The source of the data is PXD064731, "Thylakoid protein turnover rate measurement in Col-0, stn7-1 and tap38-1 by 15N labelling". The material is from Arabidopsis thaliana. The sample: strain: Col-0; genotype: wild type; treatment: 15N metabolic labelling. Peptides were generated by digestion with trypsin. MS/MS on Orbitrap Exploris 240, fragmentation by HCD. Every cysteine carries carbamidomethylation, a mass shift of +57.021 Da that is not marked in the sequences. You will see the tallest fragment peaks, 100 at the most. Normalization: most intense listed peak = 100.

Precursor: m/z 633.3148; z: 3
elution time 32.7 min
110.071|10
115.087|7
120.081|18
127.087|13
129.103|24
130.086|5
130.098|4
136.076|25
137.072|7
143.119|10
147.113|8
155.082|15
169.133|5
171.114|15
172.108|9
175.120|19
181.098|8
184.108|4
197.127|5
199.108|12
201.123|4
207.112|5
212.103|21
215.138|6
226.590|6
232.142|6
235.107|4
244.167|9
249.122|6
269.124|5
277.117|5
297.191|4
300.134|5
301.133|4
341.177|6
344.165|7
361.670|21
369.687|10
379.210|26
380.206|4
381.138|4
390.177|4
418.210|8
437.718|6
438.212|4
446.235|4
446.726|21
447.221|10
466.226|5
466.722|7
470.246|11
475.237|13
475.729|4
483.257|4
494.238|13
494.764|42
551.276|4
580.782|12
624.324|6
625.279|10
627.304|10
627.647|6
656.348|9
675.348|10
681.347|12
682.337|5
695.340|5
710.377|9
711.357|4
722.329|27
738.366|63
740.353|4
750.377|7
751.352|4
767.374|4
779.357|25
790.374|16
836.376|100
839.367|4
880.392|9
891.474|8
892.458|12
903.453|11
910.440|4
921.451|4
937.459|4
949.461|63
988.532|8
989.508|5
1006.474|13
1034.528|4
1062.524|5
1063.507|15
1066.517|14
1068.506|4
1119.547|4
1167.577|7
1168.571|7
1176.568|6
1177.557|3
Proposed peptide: RAQGGPGGGPGGLGGPMDFGR
Match confidence: 99%
PTMs: none; Elemental formula: C79H124N28O25S; Error: +11.2 ppm; Matched intensity: 58%; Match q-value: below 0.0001; Residues the ladder does not order: R1-G5, P6-G7
Fragment ions: F immonium = 120.081, internal GP-CO = 127.087, internal GL-CO = 143.119, internal GP = 155.082, internal GL = 171.114, y1 = 175.120, internal GGP = 212.103, y2 = 232.142, internal GGPG = 269.124, b8 2+ = 341.177, y6 2+ = 361.670, b9 2+ = 369.687, y3 = 379.210, y7 2+ = 390.177, b10 2+ = 418.210, b11-H2O 2+ = 437.718, b11-NH3 2+ = 438.212, b11 2+ = 446.726, b12-H2O 2+ = 466.226, b12-NH3 2+ = 466.722, b5 = 470.246, b12 2+ = 475.237, y4 = 494.238, b14-H2O 2+ = 551.276, y12 2+ = 580.782, b7 = 624.324, y5 = 625.279, parent-H2O 3+ = 627.304, b8 = 681.347, a9 = 710.377, y6 = 722.329, b9 = 738.366, b18-H2O 2+ = 751.352, y7 = 779.357, y8 = 836.376, b12 = 949.461, y10 = 1006.474, y11 = 1063.507